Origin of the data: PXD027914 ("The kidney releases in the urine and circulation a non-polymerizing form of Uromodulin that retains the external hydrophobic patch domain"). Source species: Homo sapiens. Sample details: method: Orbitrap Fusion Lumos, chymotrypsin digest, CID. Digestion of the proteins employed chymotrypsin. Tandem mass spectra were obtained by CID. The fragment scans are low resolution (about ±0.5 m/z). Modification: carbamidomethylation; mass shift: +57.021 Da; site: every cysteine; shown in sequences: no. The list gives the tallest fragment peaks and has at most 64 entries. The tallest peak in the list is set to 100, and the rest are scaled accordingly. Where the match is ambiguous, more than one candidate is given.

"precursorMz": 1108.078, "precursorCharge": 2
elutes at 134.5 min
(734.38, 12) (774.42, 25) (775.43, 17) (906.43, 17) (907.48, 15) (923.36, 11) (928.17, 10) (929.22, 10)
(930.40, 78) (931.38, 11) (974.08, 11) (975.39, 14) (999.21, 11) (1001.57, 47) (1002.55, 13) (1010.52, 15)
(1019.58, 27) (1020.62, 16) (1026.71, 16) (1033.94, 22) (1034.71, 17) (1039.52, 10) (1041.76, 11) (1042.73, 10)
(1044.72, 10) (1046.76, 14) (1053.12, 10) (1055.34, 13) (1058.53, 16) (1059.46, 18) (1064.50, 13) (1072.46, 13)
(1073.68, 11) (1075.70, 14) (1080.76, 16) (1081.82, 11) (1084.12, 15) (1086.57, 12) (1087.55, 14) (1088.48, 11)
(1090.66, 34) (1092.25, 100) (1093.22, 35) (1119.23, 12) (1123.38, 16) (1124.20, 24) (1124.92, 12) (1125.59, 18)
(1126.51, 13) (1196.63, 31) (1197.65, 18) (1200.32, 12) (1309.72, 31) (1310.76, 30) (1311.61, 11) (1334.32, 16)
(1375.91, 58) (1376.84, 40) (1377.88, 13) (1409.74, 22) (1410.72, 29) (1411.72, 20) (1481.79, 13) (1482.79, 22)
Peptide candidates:
- DPAKLDQIESVITATSANTQL (90%)
Modifications: none
Share of listed intensity explained: 20%
Bonds covered: 5 of 20
Protein: Inter-alpha-trypsin inhibitor heavy chain H2 (ITIH2, P19823)
Organism: Homo sapiens
Observed mass: 2214.141 Da
Peaks accounted for:
y_7 734.38
y_9 906.43
b_9 1010.52
y_10 1019.58
y_10 M+1 1020.62
b_11 1196.63
b_11 M+1 1197.65
b_12 1309.72
b_12 M+1 1310.76
b_13 1410.72
b_13 M+1 1411.72
b_14 1481.79